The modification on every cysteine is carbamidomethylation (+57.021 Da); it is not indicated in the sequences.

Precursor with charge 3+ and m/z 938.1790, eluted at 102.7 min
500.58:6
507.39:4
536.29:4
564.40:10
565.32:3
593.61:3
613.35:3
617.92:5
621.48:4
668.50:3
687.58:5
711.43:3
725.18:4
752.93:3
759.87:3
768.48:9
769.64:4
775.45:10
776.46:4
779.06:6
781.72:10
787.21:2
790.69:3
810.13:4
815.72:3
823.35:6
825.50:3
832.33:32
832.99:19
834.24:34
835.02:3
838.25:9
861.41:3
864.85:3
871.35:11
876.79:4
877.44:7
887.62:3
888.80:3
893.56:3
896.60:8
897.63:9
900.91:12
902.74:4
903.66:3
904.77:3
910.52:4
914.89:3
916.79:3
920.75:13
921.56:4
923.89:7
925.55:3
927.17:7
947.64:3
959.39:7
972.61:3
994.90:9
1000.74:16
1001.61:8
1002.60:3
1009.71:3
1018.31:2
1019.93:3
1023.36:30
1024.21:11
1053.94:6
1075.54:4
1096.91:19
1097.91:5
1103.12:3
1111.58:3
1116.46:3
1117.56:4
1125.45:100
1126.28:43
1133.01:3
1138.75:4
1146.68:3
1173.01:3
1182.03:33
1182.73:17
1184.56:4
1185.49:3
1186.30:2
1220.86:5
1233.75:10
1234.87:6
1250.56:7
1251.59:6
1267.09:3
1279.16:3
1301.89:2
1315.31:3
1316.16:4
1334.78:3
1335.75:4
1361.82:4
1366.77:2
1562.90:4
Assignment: ALEHLGFGALELGGITPK[+8.0142]PQPGNPQPR[+10.0083]
Estimated confidence: 0.99
Chemical formula: C114[13C]12H200N30[15N]6O36
Monoisotopic mass: 2811.5151 Da
Precursor mass error: +0.0 ppm
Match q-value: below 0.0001
Protein match: Dihydroorotate dehydrogenase (quinone) (pyrD, A0A0H3KAP8)
Residues: 77-103
Organism: Staphylococcus aureus
Precursor neutral mass: 2811.515 Da
Peak identities: 1125.45 = y22++, 834.24 = y24+++, 1182.03 = y23++, 1023.36 = y20++, 1096.91 = y21++ or b22++, 1000.74 = y9, 564.40 = b5, 1233.75 = y11, 781.72 = y15++ or b16-H2O++, 775.45 = y7, 838.25 = y16++, 768.48 = b7, 994.90 = y19++, 896.60 = b9, 1001.61 = y9 13C, 1234.87 = y11 13C, 507.39 = y4, 769.64 = b7 13C, 1138.75 = b11, 776.46 = y7 13C, 1335.75 = y12 13C, 1334.78 = y12, 1009.71 = b10, 825.50 = b8, 565.32 = b5 13C

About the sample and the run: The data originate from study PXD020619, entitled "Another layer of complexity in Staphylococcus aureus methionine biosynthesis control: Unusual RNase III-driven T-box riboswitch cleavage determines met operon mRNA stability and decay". The sample was prepared from Staphylococcus aureus subsp. aureus str. Newman. For digestion, trypsin was used. Fragmentation method: CID. Fragment m/z values are accurate only to about 0.5.